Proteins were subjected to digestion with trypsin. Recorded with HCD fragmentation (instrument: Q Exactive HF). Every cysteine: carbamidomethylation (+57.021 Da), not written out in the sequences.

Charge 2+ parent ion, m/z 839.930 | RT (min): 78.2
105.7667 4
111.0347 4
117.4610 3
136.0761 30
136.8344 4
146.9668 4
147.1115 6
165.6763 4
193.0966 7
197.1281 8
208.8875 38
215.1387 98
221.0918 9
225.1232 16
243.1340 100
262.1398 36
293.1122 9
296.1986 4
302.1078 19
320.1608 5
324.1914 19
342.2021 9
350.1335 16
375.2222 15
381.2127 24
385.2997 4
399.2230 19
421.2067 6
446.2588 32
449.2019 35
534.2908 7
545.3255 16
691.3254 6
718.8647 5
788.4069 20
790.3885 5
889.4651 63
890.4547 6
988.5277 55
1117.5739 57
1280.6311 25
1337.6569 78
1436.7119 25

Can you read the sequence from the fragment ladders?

The precursor sits at m/z 839.930 with charge 2+, so the neutral mass is 1677.845 Da.

In the y series, reading runs from the C-terminus and begins at water plus a proton (19.018):
y1 147.1115: +128.0937 = K
y2 262.1398: +115.0283 = D
y3 375.2222: +113.0824 = L/I
y4 446.2588: +71.0366 = A
y5 545.3255: +99.0667 = V
y7 788.4069: +243.0814 = a gap (could be D + Q, or E + N, or G + W, in either order)
y8 889.4651: +101.0582 = T
y9 988.5277: +99.0626 = V
y10 1117.5739: +129.0462 = E
y11 1280.6311: +163.0572 = Y
y12 1337.6569: +57.0258 = G
y13 1436.7119: +99.0550 = V
From the last y ion up to MH+: 242.14 = a gap (could be E + L/I, or K + N, in either order)

b ladder, read from the N-terminal end, beginning with a proton (1.007):
b2 243.1340: +242.1267 = a gap (could be E + L/I, or K + N, in either order)
b3 342.2021: +99.0681 = V
b4 399.2230: +57.0209 = G
b6 691.3254: +292.1024 = a gap (could be E + Y, in either order)
b7 790.3885: +99.0631 = V

Sequence with mass gaps: {242.1267}VGYEVT{243.0814}VALDK. Each L may be isoleucine.

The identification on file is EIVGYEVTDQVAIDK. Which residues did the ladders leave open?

The gap of 242.1267 is EI, calculated 242.127.
The gap of 243.0814 is DQ, calculated 243.086.
The peptide's calculated mass is 1677.846 Da.

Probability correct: 99%
Assigned peaks: b2 = 243.1340; a2 = 215.1387; y12 = 1337.6569; y8 = 889.4651; y10 = 1117.5739; y9 = 988.5277; y2 = 262.1398; int(VGYE) = 449.2019; y4 = 446.2588; Y immonium = 136.0761; y13 = 1436.7119; y11 = 1280.6311; b4-18 = 381.2127; y7 = 788.4069; b3-18 = 324.1914; b4 = 399.2230; int(GYE) = 350.1335; y5 = 545.3255; b2-18 = 225.1232; y3 = 375.2222; int(GY) = 221.0918; int(YE) = 293.1122; b3 = 342.2021; int(GY-28) = 193.0966; y1 = 147.1115; b6 = 691.3254; int(VGY) = 320.1608; b7 = 790.3885; y13^2 = 718.8647